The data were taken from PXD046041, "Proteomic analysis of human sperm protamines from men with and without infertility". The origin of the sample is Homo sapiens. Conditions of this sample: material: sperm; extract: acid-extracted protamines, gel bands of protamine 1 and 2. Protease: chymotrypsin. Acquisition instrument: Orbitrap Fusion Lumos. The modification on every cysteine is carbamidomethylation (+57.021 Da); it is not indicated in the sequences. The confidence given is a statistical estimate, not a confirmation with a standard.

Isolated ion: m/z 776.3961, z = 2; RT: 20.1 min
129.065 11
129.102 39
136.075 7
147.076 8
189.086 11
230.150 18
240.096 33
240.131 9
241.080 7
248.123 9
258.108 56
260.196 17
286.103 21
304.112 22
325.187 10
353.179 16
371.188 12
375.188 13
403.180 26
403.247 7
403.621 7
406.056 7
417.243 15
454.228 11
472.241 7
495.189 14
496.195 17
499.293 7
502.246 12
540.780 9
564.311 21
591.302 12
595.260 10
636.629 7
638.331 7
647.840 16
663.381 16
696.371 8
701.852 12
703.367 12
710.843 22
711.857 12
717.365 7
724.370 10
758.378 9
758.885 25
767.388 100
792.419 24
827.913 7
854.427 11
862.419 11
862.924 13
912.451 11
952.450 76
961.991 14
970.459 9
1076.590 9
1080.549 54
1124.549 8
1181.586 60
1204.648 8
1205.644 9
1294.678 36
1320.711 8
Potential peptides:
1. EQLTKCEVFREL (99%)
Mods: only the fixed ones
Formula: C67H110N18O22S
Calculated monoisotopic mass: 1550.7763 Da
Mass error: +0.9 ppm
Share of listed intensity explained: 57%
Backbone bonds with an ion: 9 of 11
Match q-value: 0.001
Protein: Alpha-lactalbumin (LALBA, P00711)
Protein positions: 20-31
Organism: Bos taurus
Observed mass: 1550.778 Da
Peak annotations: 417.243: y3 +REL, 564.311: y4 +F, 663.381: y5 +V, 792.419: y6 +E, 952.450: y7 +C, 1080.549: y8 +K, 540.780: y8 2+, 1181.586: y9 +T, 591.302: y9 2+, 1294.678: y10 +L, 647.840: y10 2+, 258.108: b2 +EQ, 371.188: b3 +L, 472.241: b4 +T, 710.843: b11 2+, 703.367: y11-NH3 2+, 240.096: b2-H2O, 241.080: b2-NH3, 353.179: b3-H2O, 454.228: b4-H2O, 970.459: b8-H2O, 767.388: parent-H2O 2+, 230.150: int TK